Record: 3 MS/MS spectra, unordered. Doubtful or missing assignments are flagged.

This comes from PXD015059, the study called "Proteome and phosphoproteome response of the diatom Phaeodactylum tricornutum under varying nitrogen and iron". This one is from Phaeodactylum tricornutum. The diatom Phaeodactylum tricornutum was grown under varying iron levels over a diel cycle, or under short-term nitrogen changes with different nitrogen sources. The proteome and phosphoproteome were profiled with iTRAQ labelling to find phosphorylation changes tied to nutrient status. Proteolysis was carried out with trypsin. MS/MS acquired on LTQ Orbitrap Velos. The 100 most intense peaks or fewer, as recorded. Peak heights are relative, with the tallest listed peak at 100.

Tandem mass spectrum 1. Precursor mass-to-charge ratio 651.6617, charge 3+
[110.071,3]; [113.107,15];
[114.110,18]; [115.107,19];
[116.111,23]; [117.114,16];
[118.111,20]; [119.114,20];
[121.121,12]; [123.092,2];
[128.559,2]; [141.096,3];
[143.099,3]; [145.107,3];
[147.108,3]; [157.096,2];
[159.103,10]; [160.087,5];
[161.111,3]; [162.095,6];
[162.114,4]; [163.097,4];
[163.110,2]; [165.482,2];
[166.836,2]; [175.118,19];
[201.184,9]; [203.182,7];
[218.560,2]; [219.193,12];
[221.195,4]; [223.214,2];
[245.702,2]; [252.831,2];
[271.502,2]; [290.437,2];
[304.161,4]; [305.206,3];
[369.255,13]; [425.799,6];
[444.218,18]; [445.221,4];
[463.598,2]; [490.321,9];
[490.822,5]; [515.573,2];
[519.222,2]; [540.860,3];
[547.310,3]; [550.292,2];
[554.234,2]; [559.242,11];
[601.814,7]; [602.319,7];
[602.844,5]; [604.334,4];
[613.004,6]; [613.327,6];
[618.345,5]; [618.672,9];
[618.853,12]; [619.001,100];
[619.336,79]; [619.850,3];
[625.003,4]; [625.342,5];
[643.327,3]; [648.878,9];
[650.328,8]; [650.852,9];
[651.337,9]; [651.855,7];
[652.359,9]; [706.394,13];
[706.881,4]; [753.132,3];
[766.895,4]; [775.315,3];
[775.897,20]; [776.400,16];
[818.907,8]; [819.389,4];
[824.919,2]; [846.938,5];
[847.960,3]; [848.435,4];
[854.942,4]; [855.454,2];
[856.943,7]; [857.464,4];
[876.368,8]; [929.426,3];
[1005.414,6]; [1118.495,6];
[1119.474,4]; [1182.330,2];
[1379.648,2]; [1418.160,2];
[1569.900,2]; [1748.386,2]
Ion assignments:
175.118	y1 +R
304.161	y2 +E
369.255	b1^2 +(itraq8)-K(itraq8)
425.799	b2^2 +L
490.321	b3^2 +E
648.878	b6^2 +TTD
706.394	b7^2 +D
444.218	y4-H3PO4
559.242	y5-H3PO4
775.315	y7-H3PO4
876.368	y8-H3PO4
1005.414	y9-H3PO4
1118.495	y10-H3PO4
619.001	p-H3PO4^3
113.107	tag reporter
114.110	tag reporter
115.107	tag reporter
116.111	tag reporter
117.114	tag reporter
118.111	tag reporter
119.114	tag reporter
121.121	tag reporter
445.221	y4-H3PO4 M+1
490.822	b3^2 M+1
619.336	p-H3PO4^3 M+1
Ranking:
- (itraq8)-K(itraq8)LETTDDAS(ph)ER (95%)
Monoisotopic mass: 1951.9713 Da; Error: -4.1 ppm; Bond coverage: 7 of 10; Protein's organism: Phaeodactylum tricornutum; Order taken from the database: T4-D6, A8-S9

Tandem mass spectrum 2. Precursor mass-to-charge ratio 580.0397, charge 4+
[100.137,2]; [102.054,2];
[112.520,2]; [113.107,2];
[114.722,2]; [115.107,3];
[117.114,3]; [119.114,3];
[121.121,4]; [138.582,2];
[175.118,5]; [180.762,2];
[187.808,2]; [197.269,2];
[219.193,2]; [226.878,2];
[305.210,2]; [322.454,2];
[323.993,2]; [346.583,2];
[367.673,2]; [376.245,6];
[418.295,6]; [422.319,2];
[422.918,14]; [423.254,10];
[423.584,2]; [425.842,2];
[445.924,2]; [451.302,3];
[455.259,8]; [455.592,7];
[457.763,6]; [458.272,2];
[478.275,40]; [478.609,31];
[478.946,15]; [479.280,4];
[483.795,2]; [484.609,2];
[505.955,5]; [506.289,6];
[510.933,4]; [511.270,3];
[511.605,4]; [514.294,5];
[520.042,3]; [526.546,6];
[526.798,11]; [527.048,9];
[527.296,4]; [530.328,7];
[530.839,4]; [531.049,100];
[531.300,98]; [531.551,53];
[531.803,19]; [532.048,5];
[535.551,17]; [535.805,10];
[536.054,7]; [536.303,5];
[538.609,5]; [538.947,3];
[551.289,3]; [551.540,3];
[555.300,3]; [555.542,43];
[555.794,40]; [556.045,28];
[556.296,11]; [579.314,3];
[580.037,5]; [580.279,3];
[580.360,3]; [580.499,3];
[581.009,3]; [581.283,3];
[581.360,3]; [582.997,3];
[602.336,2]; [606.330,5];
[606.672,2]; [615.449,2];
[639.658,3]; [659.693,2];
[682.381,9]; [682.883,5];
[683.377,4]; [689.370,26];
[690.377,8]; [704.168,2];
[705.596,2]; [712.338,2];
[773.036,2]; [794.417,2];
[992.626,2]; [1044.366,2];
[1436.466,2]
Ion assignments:
175.118	y1 +R
514.294	y4 +PLE
457.763	y7^2 +PFR
535.805	y8^2 +R
422.918	y10^3 +PV
510.933	y12^3 +PS(ph)
376.245	b1 +(itraq8)-A
606.330	b3 +TE
526.798	y8-H2O^2
689.370	b4-H3PO4
555.542	p-H3PO4^4
580.037	p^4
102.054	imm E
305.210	cleaved tag
113.107	tag reporter
115.107	tag reporter
117.114	tag reporter
119.114	tag reporter
121.121	tag reporter
423.254	y10^3 M+1
511.270	y12^3 M+1
511.605	y12^3 M+2
527.296	y8-H2O^2 M+1
536.303	y8^2 M+1
555.794	p-H3PO4^4 M+1
556.045	p-H3PO4^4 M+2
556.296	p-H3PO4^4 M+3
690.377	b4-H3PO4 M+1
Ranking:
- (itraq8)-ATET(ph)PS(ph)PVRPFRPLER (65%)
- another sequence or form (35%)

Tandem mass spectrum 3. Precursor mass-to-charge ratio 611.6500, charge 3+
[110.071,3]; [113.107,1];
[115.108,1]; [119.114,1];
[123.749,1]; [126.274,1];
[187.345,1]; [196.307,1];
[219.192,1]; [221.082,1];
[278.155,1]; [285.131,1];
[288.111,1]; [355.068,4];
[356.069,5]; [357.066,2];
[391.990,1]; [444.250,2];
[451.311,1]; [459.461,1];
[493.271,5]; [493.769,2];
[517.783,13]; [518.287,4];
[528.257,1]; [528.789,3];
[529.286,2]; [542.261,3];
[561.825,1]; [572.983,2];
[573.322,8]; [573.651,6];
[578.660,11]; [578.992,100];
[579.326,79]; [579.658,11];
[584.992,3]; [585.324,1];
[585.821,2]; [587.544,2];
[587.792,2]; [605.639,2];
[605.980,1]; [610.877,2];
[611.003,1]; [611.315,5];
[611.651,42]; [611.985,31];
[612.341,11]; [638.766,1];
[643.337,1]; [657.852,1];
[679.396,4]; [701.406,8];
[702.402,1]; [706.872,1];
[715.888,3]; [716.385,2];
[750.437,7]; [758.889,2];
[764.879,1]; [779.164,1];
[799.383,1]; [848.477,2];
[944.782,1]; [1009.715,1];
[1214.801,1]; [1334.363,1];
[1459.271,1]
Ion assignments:
451.311	y1 +K(itraq8)
679.396	y3 +NN
750.437	y4 +A
444.250	y5^2 +H
517.783	y6^2 +F
799.383	b4
542.261	b6^2 +FH
701.406	b4-H3PO4
848.477	b5-H3PO4
493.271	b6-H3PO4^2
528.789	b7-H3PO4^2
578.992	p-H3PO4^3
605.639	p-H2O^3
611.651	p^3
285.131	internal FH
110.071	imm H
113.107	tag reporter
115.108	tag reporter
119.114	tag reporter
493.769	b6-H3PO4^2 M+1
518.287	y6^2 M+1
529.286	b7-H3PO4^2 M+1
579.326	p-H3PO4^3 M+1
579.658	p-H3PO4^3 M+2
611.985	p^3 M+1
Ranking:
- (itraq8)-S(ph)VLDFHANNK(itraq8) (80%)
- another sequence or form (20%)